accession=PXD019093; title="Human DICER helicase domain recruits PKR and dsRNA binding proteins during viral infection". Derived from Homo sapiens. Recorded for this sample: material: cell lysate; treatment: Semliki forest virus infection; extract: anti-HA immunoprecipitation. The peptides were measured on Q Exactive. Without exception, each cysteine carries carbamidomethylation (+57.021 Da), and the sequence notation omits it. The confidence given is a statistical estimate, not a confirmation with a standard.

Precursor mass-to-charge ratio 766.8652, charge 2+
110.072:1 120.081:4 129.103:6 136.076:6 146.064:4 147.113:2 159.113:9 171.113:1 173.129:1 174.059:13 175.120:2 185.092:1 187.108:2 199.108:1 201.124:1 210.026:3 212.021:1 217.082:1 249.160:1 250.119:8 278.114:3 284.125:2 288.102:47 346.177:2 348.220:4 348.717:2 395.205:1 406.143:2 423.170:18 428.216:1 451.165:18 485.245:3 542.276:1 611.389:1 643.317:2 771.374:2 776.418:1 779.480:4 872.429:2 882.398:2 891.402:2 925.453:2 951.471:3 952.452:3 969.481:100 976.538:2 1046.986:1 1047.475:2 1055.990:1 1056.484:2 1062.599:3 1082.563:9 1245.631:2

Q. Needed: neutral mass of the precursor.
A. 1531.716 Da, which is the difference m/z − 1.00728 multiplied by 2.

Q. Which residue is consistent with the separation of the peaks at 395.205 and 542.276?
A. Gap of 147.071 observed, consistent with residue mass 147.068 for phenylalanine (F).

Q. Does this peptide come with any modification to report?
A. Yes. To be listed: acetylation on the N-terminus.

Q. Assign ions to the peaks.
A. 120.081 [imm. F]; 136.076 [imm. Y]; 146.064 [a1]; 171.113 [internal PT-CO]; 174.059 [b1]; 175.120 [y1]; 199.108 [internal PT]; 250.119 [internal NY-CO]; 278.114 [internal NY]; 288.102 [b2]; 395.205 [y3]; 423.170 [a3]; 428.216 [internal PTQT]; 451.165 [b3]; 485.245 [y8++]; 542.276 [y4]; 643.317 [y5]; 771.374 [y6]; 872.429 [y7]; 951.471 [y8-H2O]; 952.452 [y8-NH3]; 969.481 [y8]; 1082.563 [y9]; 1245.631 [y10]

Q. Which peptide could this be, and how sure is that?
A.
1) [Acetyl]-MNYIPTQTFYGR (confident, 99%)